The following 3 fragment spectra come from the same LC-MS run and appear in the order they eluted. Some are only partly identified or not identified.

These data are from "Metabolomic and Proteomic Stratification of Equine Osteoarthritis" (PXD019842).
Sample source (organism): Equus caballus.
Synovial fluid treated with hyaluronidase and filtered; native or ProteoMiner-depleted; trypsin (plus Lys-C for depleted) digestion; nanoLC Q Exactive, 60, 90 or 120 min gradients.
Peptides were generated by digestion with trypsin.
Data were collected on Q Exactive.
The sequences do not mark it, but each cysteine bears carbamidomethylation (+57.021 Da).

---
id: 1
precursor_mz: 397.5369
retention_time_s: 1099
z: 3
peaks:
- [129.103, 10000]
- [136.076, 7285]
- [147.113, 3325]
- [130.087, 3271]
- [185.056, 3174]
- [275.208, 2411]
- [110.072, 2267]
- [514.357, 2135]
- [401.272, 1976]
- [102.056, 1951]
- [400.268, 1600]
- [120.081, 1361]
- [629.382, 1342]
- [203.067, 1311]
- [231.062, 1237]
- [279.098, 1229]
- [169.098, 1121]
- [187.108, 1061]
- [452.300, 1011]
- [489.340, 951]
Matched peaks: -
Candidate: no reliable match

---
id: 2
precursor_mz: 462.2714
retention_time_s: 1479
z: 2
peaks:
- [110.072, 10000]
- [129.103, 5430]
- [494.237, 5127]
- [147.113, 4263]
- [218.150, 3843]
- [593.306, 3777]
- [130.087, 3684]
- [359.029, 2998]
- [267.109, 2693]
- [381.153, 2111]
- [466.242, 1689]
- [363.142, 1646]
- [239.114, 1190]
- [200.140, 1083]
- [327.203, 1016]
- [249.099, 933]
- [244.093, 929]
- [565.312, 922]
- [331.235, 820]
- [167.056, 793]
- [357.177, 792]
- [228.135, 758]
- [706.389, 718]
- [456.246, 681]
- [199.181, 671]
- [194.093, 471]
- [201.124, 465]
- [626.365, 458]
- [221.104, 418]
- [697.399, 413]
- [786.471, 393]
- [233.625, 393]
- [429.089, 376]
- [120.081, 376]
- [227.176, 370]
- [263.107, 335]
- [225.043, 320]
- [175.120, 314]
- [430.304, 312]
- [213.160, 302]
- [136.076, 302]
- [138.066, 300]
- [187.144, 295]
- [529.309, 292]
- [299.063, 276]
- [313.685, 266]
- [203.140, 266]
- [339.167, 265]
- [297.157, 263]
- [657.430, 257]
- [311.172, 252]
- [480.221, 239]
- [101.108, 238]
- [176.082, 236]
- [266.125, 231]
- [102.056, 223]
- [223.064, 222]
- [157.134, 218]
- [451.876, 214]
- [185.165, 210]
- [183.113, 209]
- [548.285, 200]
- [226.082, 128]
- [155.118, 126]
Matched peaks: 101.108 is immonium K, 102.056 is immonium E, 110.072 is immonium H, 129.103 is y1-H2O, 130.087 is y1-NH3, 147.113 is y1, 185.165 is int VL-CO, 200.140 is y2-H2O, 201.124 is y2-NH3, 213.160 is int VL, 218.150 is y2, 226.082 is int GEG-H2O, 244.093 is int GEG, 297.157 is b6 2+, 331.235 is y3, 357.177 is int LGEG, 565.312 is a6, 593.306 is b6, 706.389 is b7, 786.471 is y8
Candidate: HVLGEGLAK
Certainty: less likely, 35%

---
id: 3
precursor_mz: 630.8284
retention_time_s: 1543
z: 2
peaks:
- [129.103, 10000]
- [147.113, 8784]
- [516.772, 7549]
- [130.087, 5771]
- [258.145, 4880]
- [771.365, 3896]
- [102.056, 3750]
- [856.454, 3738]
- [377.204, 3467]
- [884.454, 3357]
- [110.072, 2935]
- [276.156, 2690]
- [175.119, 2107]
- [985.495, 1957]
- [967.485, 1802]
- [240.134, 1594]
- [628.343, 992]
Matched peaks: -
Candidate: no confident match